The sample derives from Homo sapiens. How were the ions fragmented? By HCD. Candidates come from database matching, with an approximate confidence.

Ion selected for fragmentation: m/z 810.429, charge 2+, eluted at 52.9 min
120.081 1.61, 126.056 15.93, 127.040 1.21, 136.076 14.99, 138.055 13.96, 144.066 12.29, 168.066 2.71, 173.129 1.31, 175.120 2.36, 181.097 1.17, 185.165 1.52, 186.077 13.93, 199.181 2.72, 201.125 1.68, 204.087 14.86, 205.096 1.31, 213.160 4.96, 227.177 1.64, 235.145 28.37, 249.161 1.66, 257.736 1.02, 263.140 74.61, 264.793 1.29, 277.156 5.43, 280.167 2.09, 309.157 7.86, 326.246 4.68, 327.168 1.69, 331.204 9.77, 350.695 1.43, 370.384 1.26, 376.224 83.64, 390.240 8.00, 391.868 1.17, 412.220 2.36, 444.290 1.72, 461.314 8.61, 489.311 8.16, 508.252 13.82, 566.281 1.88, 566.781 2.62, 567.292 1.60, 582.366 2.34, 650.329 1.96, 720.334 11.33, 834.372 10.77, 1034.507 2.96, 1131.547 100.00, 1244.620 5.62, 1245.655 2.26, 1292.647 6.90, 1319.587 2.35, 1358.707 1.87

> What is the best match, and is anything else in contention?
VYLLPSLNPDGFER (prob. 0.99)

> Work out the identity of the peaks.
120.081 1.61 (Imm-F), 126.056 15.93 (n/a), 127.040 1.21 (n/a), 136.076 14.99 (Imm-Y), 138.055 13.96 (n/a), 144.066 12.29 (n/a), 168.066 2.71 (n/a), 173.129 1.31 (internal SL-28), 175.120 2.36 (y1), 181.097 1.17 (n/a), 185.165 1.52 (n/a), 186.077 13.93 (n/a), 199.181 2.72 (internal LL-28), 201.125 1.68 (internal SL), 204.087 14.86 (n/a), 205.096 1.31 (internal GF), 213.160 4.96 (n/a), 227.177 1.64 (internal LL), 235.145 28.37 (a2), 249.161 1.66 (internal YL-28), 257.736 1.02 (n/a), 263.140 74.61 (b2), 264.793 1.29 (n/a), 277.156 5.43 (internal YL), 280.167 2.09 (n/a), 309.157 7.86 (n/a), 326.246 4.68 (n/a), 327.168 1.69 (n/a), 331.204 9.77 (n/a), 350.695 1.43 (n/a), 370.384 1.26 (n/a), 376.224 83.64 (b3), 390.240 8.00 (internal YLL), 391.868 1.17 (n/a), 412.220 2.36 (internal PSLN), 444.290 1.72 (n/a), 461.314 8.61 (a4), 489.311 8.16 (b4), 508.252 13.82 (y4), 566.281 1.88 (y10^2+), 566.781 2.62 (y10^2+ isotope), 567.292 1.60 (n/a), 582.366 2.34 (n/a), 650.329 1.96 (n/a), 720.334 11.33 (y6), 834.372 10.77 (y7), 1034.507 2.96 (y9), 1131.547 100.00 (y10), 1244.620 5.62 (y11), 1245.655 2.26 (n/a), 1292.647 6.90 (n/a), 1319.587 2.35 (n/a), 1358.707 1.87 (n/a)